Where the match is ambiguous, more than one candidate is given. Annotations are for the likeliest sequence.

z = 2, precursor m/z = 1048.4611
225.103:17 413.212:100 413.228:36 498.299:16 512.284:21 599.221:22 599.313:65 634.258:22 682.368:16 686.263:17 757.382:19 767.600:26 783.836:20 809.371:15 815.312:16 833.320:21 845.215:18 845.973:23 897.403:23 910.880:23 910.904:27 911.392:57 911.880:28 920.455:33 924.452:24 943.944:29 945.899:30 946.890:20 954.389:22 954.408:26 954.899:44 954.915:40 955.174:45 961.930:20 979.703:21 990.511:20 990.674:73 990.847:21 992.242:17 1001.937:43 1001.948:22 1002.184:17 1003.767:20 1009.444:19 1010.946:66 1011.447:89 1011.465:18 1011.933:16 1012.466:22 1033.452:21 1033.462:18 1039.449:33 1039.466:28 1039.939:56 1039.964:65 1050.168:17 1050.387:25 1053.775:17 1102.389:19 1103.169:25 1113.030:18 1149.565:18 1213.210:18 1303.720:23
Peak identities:
413.21	y4
512.28	y5 +V
599.31	y6 +S
757.38	y8 +SA
920.46	y9 +Y
1149.57	y11 +QT
961.93	y18++
599.22	b5
686.26	b6 +S
833.32	b7 +F
910.88	b16++
954.41	b17++ +S
1010.95	b18++ +L
809.37	y15-NH3++
815.31	b7-H2O
945.90	b17-NH3++
1001.94	b18-H2O++
1039.45	precursor-H2O++
1039.94	precursor-NH3++
954.92	b17++ isotope
1011.45	b18++ isotope
Match: (ac)-MNSSHSFNQTYSASVHSLG
Match probability: 99%
Modifications: acetylation on the N-terminus | Chemical formula: C88H130N26O32S | Theoretical neutral mass: 2094.9065 Da | Bond coverage: 13 of 18 | Measured neutral mass: 2094.908 Da

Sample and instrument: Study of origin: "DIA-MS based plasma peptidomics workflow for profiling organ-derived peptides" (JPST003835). Taxonomy: Mus musculus. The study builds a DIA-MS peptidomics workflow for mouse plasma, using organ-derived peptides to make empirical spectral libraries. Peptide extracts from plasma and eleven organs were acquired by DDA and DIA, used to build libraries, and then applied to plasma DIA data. The sample: material: kidney; extract: endogenous peptide extract. Proteolytic digestion was not part of the sample preparation. The spectra were recorded on timsTOF HT.